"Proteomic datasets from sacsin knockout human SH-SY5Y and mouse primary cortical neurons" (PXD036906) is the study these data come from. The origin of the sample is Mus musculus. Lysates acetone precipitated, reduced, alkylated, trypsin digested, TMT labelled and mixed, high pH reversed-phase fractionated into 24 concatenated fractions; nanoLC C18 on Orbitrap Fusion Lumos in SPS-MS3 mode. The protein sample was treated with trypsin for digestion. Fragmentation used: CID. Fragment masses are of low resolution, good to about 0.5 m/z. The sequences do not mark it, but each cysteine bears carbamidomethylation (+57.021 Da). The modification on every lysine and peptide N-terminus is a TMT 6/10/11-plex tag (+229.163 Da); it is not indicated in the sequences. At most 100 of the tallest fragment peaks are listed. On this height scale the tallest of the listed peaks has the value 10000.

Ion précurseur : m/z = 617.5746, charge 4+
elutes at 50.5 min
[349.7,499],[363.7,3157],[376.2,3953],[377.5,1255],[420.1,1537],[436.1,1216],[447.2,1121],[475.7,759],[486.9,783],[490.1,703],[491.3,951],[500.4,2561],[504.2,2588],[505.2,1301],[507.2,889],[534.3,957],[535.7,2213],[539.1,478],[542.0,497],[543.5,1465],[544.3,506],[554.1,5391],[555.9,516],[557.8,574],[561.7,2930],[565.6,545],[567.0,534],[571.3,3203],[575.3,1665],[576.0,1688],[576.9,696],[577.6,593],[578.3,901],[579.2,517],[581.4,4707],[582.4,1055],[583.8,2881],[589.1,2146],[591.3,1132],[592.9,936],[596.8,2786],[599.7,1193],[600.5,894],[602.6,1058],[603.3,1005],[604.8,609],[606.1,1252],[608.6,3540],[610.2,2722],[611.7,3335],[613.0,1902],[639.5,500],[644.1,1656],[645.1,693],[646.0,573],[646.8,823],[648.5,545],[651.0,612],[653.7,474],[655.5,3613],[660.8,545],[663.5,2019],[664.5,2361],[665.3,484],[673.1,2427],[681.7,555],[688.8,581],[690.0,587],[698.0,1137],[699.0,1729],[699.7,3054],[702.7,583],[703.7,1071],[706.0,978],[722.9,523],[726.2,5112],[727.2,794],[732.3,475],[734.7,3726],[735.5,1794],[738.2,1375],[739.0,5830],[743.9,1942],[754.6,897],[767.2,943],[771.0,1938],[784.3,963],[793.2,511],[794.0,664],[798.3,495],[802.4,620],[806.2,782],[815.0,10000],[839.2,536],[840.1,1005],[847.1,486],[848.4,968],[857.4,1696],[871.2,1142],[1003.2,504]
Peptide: LMDHICAACGQVQHLQK [almost certain]
Calculated monoisotopic mass: 2466.2700 Da
Cleavages seen: 11 of 16
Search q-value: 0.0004
Protein match: Conserved oligomeric Golgi complex subunit 5 (Cog5, Q8C0L8)
Taxon: Mus musculus
Precursor neutral mass: 2466.269 Da
Residues whose order the peaks leave open: L1-D3, G10-Q11, V12-Q13, H14-L15
Peak labels:
363.7 b4^2
376.2 y1
420.1 b5^2
500.4 b6^2
504.2 y2
535.7 b7^2
571.3 b8^2
581.4 y13^3
583.8 y8^2
589.1 b3
655.5 b15^3
699.7 y10^2
726.2 b4
727.2 b4+i
734.7 y11^2
743.9 b11^2
815.0 y12^2
839.2 b5
857.4 b13^2
871.2 y13^2